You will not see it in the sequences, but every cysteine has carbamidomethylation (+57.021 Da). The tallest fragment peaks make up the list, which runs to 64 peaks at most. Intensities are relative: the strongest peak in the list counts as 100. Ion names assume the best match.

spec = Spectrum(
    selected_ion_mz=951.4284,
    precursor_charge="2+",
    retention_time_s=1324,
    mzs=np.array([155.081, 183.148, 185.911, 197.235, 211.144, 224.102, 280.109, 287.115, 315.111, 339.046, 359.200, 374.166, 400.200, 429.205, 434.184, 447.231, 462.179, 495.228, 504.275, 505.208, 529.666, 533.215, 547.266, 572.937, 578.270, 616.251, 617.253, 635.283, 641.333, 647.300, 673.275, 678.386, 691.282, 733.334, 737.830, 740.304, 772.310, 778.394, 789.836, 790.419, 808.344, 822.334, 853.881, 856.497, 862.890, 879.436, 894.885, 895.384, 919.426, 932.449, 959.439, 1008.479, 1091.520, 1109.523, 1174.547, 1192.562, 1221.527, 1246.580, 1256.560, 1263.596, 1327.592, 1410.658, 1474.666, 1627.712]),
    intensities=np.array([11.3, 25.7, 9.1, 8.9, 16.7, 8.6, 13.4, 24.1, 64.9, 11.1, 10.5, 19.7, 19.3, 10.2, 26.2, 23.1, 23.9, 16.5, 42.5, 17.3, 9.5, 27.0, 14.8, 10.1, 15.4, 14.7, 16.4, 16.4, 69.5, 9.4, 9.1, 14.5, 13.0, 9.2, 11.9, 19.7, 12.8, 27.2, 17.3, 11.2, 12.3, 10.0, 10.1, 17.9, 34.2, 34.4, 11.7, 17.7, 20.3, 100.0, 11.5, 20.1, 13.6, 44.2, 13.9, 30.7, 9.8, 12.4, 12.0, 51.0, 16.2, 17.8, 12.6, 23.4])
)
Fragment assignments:
504.28	y5
641.33	y6
778.39	y7
879.44	y8
1008.48	y9
1109.52	y10
1256.56	y11
1327.59	y12
1474.67	y13
737.83	y13²⁺
894.89	y16²⁺
211.14	b2
1091.52	y10-H2O
1192.56	y11-CH4SO
1263.60	y12-CH4SO
1410.66	y13-CH4SO
1627.71	y15-CH4SO
862.89	y16-CH4SO²⁺
183.15	a2
919.43	precursor-CH4SO²⁺
315.11	int(PGC)
462.18	int(PGCF)
505.21	int(ETHH)
533.22	int(PGCFA)
895.38	y16²⁺ isotope
Putative IDs:
- LPGCFAM(+15.99)TETHHGSNVK 99%
Error: -7.2 ppm; Matched intensity: 52%; Cleavages seen: 11 of 16; Source protein: acyl-CoA oxidase (Fjoh_3394, A5FEF7); Measured neutral mass: 1900.842 Da; Order not fixed by the main ion series: G3-C4, G13-K17

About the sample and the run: The sample material stems from Flavobacterium johnsoniae UW101. The sample: strain: UW101; material: soluble fraction; extract: SDS-PAGE gel bands, trypsin digest. The peptides come from proteins digested with trypsin. Acquisition instrument: Orbitrap Fusion Lumos.